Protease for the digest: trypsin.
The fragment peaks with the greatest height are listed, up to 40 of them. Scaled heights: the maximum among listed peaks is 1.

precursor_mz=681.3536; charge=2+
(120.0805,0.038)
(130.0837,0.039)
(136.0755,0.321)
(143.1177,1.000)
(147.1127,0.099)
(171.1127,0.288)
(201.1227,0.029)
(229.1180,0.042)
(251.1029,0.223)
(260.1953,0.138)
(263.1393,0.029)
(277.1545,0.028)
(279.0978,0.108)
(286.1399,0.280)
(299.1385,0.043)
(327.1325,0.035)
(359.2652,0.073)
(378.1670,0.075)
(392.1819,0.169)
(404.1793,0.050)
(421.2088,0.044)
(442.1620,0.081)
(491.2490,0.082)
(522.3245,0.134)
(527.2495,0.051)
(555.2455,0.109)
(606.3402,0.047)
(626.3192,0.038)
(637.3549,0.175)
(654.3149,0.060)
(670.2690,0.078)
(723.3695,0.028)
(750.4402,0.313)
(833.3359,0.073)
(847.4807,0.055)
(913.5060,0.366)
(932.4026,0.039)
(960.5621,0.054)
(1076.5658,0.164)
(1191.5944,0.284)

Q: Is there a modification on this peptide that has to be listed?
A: Modifications to report: none.

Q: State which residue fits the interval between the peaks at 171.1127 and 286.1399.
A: Peak-to-peak difference 115.0272; matches aspartate (D), residue mass 115.0269.

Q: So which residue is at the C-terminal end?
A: Lysine, written K.

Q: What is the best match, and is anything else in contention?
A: GIDYYLDYVLK (prob. 99%)

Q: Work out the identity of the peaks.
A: y1-NH3 = 130.0837; Y immonium = 136.0755; a2 = 143.1177; y1 = 147.1127; b2 = 171.1127; internal ID-CO = 201.1227; internal ID = 229.1180; internal DY-CO = 251.1029; y2 = 260.1953; internal YV = 263.1393; internal YL = 277.1545; internal DY = 279.0978; b3 = 286.1399; internal YY-CO = 299.1385; internal YY = 327.1325; y3 = 359.2652; internal DYV = 378.1670; internal IDY = 392.1819; internal DYY = 442.1620; internal LDYV = 491.2490; y4 = 522.3245; internal IDYY = 555.2455; y5 = 637.3549; y6 = 750.4402; y7 = 913.5060; y8 = 1076.5658; y9 = 1191.5944